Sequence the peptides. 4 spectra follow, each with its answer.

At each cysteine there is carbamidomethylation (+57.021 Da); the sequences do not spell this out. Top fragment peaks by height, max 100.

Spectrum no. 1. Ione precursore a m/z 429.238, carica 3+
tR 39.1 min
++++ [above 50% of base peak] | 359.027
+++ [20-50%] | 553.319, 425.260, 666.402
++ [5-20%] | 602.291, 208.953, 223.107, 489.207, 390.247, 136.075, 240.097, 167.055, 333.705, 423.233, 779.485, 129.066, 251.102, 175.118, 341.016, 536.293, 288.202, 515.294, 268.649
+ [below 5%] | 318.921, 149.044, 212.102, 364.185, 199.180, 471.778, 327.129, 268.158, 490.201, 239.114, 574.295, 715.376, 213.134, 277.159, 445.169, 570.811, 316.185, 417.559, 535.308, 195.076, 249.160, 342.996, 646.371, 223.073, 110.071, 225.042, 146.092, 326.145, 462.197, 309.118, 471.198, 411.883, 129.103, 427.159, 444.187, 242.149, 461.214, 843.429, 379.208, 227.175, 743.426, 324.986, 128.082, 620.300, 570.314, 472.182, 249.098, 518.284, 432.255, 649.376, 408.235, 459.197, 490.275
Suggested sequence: QQSYLIQHLR
P(correct): 0.99
Next best: nothing close
Matched intensity: 56%; Species: Homo sapiens; Precursor neutral mass: 1284.692 Da
Peaks accounted for:
ion	m/z
y1	175.118
y2	288.202
y3	425.260
y3++	213.134
y4	553.319
y5	666.402
y5++	333.705
y6	779.485
y6++	390.247
y7++	471.778
y8++	515.294
b5	620.300
y3-NH3	408.235
y4-H2O	535.308
y4-NH3	536.293
y4-NH3++	268.649
y5-NH3	649.376
y9-H2O++	570.314
y9-NH3++	570.811
b2-H2O	239.114
b2-NH3	240.097
b3-H2O	326.145
b3-NH3	327.129
b4-H2O	489.207
b5-H2O	602.291
b6-H2O	715.376
b7-H2O	843.429
parent-H2O+++	423.233
internal LI-CO	199.180
internal SY-CO	223.107
internal LI	227.175
internal IQ	242.149
internal SY	251.102
internal SYL	364.185
internal IQH	379.208
imm(H)	110.071
imm(Y)	136.075

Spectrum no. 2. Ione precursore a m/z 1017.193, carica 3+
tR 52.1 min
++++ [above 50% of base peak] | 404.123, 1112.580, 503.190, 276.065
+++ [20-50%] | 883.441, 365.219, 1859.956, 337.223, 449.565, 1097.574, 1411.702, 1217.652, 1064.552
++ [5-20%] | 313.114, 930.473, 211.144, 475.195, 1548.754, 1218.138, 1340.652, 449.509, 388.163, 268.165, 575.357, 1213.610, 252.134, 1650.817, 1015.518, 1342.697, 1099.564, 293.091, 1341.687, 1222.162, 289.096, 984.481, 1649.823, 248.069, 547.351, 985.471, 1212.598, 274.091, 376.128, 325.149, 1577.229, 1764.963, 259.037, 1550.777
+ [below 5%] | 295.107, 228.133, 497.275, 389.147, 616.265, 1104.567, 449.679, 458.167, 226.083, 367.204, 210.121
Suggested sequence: DCQVIPLPPGLPLTHAQDLTPAMSPAGPR
P(correct): 0.99
Next best: nothing close
Matched intensity: 75%; Species: Homo sapiens; Precursor neutral mass: 3048.557 Da
Peaks accounted for:
ion	m/z
y5	497.275
y9	883.441
y10	984.481
y11	1097.574
y12	1212.598
y13	1340.652
y14	1411.702
y15	1548.754
y16	1649.823
y18	1859.956
y18++	930.473
y20++	1015.518
y22++	1112.580
y24++	1217.652
b2	276.065
b3	404.123
b4	503.190
b5	616.265
a2	248.069
a3	376.128
a4	475.195
internal IP	211.144
internal QV	228.133
internal PPG	252.134
internal PGL	268.165
internal CQ	289.096
internal LPPG	365.219
internal CQV	388.163
internal PLPPGL	575.357
y12 isotope	1213.610
y16 isotope	1650.817

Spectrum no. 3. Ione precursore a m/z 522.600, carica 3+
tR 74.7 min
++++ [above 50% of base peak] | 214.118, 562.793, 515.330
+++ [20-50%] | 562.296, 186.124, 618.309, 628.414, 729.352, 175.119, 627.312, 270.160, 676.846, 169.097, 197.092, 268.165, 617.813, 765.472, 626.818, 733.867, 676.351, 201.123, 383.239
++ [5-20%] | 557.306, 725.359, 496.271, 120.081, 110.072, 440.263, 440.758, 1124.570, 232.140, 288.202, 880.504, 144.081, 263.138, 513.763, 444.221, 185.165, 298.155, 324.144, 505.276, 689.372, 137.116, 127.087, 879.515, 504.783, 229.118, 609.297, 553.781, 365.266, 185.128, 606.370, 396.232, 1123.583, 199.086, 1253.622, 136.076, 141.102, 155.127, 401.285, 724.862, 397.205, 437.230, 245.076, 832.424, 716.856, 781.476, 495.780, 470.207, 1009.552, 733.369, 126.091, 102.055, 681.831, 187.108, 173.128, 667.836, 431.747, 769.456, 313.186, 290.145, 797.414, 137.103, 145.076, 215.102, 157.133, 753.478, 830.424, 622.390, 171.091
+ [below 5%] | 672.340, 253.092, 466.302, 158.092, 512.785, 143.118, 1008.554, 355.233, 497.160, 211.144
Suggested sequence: VNVEDEN[Deamidated]HINIIR
P(correct): 0.95
Next best: nothing close
Matched intensity: 51%; Species: Homo sapiens; Precursor neutral mass: 1564.778 Da
Peaks accounted for:
ion	m/z
y1	175.119
y2	288.202
y3	401.285
y4	515.330
y5	628.414
y6	765.472
y6++	383.239
y7	880.504
y7++	440.758
y8	1009.552
y8++	505.276
y9	1124.570
y9++	562.793
y10	1253.622
y10++	627.312
y11++	676.846
y12++	733.867
b2	214.118
b3	313.186
y1-NH3	158.092
y8-H2O++	496.271
y9-H2O++	553.781
y10-H2O++	618.309
y11-H2O++	667.836
y12-H2O++	724.862
y12-NH3++	725.359
b2-NH3	197.092
a2	186.124
internal VE-CO	201.123
internal VE	229.118
internal ED	245.076
internal N[Deamidated]H	253.092
internal DEN[Deamidated]H	497.160
imm(E)	102.055
imm(H)	110.072

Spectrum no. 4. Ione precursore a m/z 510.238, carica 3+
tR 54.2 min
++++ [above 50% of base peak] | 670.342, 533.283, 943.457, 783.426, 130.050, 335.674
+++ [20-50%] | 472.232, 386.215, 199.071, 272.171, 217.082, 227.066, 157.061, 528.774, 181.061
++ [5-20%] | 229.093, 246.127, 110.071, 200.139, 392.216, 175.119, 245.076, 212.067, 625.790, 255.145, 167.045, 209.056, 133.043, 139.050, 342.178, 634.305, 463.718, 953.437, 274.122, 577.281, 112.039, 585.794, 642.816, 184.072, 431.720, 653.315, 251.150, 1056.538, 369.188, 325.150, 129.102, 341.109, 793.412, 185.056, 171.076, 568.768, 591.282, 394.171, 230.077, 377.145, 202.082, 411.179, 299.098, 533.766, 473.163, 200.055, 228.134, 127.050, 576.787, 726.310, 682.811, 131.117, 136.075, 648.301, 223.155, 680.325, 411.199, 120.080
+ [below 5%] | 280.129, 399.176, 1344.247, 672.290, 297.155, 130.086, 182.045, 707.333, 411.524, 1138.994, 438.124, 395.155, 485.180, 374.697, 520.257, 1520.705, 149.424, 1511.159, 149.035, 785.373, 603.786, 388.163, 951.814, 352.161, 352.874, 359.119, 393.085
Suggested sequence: [Acetyl]-DSNNLCLHFNPR
P(correct): 0.99
Next best: nothing close
Matched intensity: 69%; Species: Homo sapiens; Precursor neutral mass: 1527.692 Da
Peaks accounted for:
ion	m/z
y1	175.119
y2	272.171
y3	386.215
y4	533.283
y5	670.342
y5++	335.674
y6	783.426
y6++	392.216
y7	943.457
y7++	472.232
y8	1056.538
y8++	528.774
y9++	585.794
y10++	642.816
b2	245.076
b3	359.119
b4	473.163
y2-NH3	255.145
y3-NH3	369.188
y5-NH3	653.315
y7-NH3++	463.718
y8-NH3++	520.257
y9-NH3++	577.281
y10-NH3++	634.305
b2-H2O	227.066
b3-H2O	341.109
a1	130.050
a2	217.082
internal SN-H2O	184.072
internal NL-CO	200.139
internal SN	202.082
internal LH-CO	223.155
internal NL	228.134
internal NN	229.093
internal LC-CO	246.127
internal LH	251.150
internal LC	274.122
internal NNL	342.178
internal NLC	388.163
internal HFN	399.176
internal CLH	411.179
imm(H)	110.071
imm(F)	120.080
imm(C(cam))	133.043

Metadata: Organism of origin: Homo sapiens. Protein cleavage by trypsin. Fragmentation: HCD.